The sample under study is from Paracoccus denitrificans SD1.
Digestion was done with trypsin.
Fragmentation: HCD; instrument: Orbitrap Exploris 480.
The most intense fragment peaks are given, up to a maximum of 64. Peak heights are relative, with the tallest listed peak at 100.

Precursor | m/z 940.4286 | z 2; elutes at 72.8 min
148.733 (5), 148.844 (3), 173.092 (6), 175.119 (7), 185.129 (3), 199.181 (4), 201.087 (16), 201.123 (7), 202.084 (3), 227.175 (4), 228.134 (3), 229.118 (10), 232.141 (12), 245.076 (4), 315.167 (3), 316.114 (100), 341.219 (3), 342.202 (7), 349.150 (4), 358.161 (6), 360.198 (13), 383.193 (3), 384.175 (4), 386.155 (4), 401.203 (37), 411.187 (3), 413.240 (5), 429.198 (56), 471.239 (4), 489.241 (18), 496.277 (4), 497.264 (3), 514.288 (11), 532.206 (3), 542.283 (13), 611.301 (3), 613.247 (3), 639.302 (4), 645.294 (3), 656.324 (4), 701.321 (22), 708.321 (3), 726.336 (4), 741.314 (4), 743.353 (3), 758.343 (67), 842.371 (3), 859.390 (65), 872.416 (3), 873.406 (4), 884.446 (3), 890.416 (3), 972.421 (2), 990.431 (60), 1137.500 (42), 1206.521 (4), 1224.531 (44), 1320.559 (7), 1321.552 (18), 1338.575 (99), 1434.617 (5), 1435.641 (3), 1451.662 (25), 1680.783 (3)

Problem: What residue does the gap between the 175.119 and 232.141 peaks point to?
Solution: The step is 57.022; glycine (G) has residue mass 57.021 and matches it.

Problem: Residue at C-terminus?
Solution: Arginine (R)

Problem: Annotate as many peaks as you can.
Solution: a2 (173.092); y1 (175.119); int(LI-CO) (199.181); b2 (201.087); int(DL-CO) (201.123); int(NS) (202.084); int(LI) (227.175); int(IN) (228.134); int(DL) (229.118); y2 (232.141); int(ED) (245.076); int(INS) (315.167); b3 (316.114); int(LIN) (341.219); int(DLI) (342.202); int(NSF) (349.150); int(EDL) (358.161); y3 (360.198); a4 (401.203); b4-H2O (411.187); b4 (429.198); y4 (489.241); a5 (514.288); b5 (542.283); b6-NH3 (639.302); b6 (656.324); y6 (701.321); y13++ (726.336); y7-NH3 (741.314); b7 (743.353); y7 (758.343); y8-NH3 (842.371); y8 (859.390); b8-H2O (872.416); b8-NH3 (873.406); y9-H2O (972.421); y9 (990.431); y10 (1137.500); y11-H2O (1206.521); y11 (1224.531); y12-H2O (1320.559); y12-NH3 (1321.552); y12 (1338.575); y13 (1451.662)

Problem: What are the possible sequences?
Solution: AEDLINSFMTGPDEQGR - 0.99

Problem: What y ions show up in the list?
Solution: y1, y2, y3, y4, y6, y7, y8, y9, y10, y11, y12 and y13.

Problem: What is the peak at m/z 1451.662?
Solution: m/z 1451.662 is assigned as y13, that is, the last 13 residues (INSFMTGPDEQGR), charge 1+.